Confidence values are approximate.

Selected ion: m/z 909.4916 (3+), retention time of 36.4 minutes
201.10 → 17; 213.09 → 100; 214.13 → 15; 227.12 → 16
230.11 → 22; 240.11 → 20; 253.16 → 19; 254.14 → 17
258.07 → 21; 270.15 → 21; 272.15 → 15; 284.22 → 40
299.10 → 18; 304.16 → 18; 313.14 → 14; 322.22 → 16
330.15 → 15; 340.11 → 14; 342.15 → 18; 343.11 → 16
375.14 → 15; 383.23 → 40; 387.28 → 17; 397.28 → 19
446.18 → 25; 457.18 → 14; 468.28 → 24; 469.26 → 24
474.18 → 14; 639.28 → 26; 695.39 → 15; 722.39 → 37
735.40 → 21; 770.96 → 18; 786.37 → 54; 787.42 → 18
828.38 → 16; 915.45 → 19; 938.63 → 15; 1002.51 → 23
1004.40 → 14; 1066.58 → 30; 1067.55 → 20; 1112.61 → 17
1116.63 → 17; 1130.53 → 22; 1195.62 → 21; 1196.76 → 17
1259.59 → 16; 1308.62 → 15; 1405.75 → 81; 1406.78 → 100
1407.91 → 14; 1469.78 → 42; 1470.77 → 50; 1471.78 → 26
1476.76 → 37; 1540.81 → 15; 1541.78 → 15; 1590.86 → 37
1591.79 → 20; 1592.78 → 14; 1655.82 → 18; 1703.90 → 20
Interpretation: LVLGLSFSAALNAPIEKTDFGIFRM(ox) [almost certain]
Elemental formula: C126H200N30O35S
Bond coverage: 11 of 24
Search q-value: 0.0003
Organism: Homo sapiens
Neutral mass: 2725.453 Da
Stretches of unproven order: L1-V2, L3-G4, L5-L11, P14-I15, T18-D19, G21-F23, R24-M25
Fragment matches: 213.09 [b2], 786.37 [y6], 1469.78 [y12], 383.23 [b4], 639.28 [y5], 468.28 [a5], 1002.51 [y8], 1130.53 [y9], 735.40 [y12++], 787.42 [y6 isotope], 770.96 [y13++], 304.16 [y2-H2O], 1112.61 [y9-H2O], 322.22 [y2], 1259.59 [y10], 828.38 [y14++], 1541.78 [y13 isotope], 1540.81 [y13]

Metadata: Sample organism: Homo sapiens. Sample details: strain: HEK293A; material: cells; genotype: co-transfected NTD-RRP1B and CTD-PP1g split TurboID; treatment: biotin labeling; time: 4 h biotin labeling; extract: streptavidin affinity purification, on-bead digestion. The proteins were cleaved with trypsin. The fragmentation method was HCD, and the measurements were made on LTQ Orbitrap. Fragment masses are of low resolution, good to about 0.5 m/z.